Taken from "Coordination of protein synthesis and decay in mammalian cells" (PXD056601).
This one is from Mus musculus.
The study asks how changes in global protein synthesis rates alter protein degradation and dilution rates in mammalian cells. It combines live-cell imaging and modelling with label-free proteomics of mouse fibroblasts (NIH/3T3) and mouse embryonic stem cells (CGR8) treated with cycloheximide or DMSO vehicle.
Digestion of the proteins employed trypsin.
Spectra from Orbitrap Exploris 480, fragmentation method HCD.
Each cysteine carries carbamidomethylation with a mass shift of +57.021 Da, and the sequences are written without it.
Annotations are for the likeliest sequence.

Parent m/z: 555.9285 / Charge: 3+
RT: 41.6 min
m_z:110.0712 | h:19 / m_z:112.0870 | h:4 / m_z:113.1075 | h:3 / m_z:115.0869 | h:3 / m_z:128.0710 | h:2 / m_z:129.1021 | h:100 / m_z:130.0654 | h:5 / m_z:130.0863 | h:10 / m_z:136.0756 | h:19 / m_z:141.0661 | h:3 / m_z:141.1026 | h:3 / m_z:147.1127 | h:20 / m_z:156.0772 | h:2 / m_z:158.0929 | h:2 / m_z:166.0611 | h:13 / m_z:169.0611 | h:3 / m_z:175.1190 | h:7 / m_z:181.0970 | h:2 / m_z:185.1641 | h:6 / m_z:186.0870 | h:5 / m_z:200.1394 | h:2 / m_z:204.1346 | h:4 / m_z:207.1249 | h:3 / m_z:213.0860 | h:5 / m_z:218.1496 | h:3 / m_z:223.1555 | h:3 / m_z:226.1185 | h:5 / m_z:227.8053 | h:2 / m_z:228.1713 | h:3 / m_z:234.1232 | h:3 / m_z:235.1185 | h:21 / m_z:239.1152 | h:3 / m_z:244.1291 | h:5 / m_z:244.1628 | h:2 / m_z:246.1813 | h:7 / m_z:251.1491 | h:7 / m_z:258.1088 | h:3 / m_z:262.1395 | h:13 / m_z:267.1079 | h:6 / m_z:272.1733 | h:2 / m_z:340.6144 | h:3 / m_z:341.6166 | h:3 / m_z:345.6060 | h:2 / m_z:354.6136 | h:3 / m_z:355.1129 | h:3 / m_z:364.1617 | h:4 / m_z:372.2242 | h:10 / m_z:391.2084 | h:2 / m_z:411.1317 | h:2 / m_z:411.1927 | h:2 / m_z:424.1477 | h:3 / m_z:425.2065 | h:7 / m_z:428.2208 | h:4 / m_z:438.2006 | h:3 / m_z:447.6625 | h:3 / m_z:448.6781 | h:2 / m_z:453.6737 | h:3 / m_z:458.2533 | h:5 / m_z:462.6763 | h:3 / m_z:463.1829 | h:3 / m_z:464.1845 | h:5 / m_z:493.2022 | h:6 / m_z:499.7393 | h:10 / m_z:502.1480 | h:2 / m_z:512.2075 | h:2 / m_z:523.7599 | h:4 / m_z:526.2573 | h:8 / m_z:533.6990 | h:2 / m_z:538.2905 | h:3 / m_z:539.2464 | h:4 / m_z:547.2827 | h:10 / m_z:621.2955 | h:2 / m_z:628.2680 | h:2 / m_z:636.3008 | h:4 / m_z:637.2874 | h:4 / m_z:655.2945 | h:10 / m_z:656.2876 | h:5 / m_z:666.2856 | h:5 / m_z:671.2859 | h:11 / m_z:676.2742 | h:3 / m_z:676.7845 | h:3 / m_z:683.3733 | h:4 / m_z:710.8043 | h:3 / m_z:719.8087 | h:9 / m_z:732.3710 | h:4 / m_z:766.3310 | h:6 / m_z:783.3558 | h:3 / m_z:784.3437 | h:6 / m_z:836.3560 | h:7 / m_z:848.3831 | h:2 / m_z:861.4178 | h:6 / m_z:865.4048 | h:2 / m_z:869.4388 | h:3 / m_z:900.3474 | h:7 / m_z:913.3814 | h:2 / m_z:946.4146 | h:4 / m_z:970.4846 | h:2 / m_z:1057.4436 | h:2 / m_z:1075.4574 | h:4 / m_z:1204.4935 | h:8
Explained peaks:
110.0712,immonium H
129.1021,y1-H2O
130.0863,y1-NH3
136.0756,immonium Y
147.1127,y1
228.1713,b2
244.1291,y2-H2O
262.1395,y2
364.1617,int(PHE)
425.2065,y3
493.2022,int(PHEE)
526.2573,y4
621.2955,b10²⁺
637.2874,y5-H2O
655.2945,y5
671.2859,y10²⁺
710.8043,y11-H2O²⁺
719.8087,y11²⁺
766.3310,y6-NH3
783.3558,y6
946.4146,y7
1057.4436,y8-H2O
1075.4574,y8
1204.4935,y9
Best candidate: VKPHEEYQETYDK
Estimated probability: 99%
Modified residues: none
Calculated mass: 1664.7682 Da
Precursor mass error: -2.7 ppm
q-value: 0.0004
Protein's organism: Mus musculus
Cleavage: one end was not made by the enzyme
Order not shown by the fragments: V1-K2